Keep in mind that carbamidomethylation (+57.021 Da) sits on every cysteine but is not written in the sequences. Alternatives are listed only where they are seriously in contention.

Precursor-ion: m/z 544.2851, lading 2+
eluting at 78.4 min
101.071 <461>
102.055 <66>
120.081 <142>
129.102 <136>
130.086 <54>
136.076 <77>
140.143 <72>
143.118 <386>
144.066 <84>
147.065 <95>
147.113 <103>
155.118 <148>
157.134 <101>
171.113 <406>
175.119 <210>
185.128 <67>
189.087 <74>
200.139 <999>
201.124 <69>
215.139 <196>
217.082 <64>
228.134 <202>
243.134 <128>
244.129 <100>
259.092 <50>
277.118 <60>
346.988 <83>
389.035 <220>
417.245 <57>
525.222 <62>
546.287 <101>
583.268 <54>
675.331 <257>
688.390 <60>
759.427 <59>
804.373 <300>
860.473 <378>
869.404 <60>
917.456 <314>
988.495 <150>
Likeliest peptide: VALEEEIER (almost certain, 99%)
PTMs: none | Calculated monoisotopic mass: 1086.5557 Da | Precursor error: -0.1 ppm | Matched intensity: 34% | Taxon: Homo sapiens
Peak labels:
m/z 102.055: immonium E
m/z 143.118: a2
m/z 171.113: b2
m/z 175.119: y1
m/z 417.245: y3
m/z 546.287: y4
m/z 675.331: y5
m/z 804.373: y6
m/z 917.456: y7
m/z 988.495: y8

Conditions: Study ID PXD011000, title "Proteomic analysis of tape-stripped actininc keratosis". Sample source (organism): Homo sapiens. Sample conditions: material: skin stratum corneum (tape strip); clinical group: actinic keratosis lesion. Proteolytic enzyme: trypsin. Fragmentation was carried out by HCD, with Q Exactive as the instrument.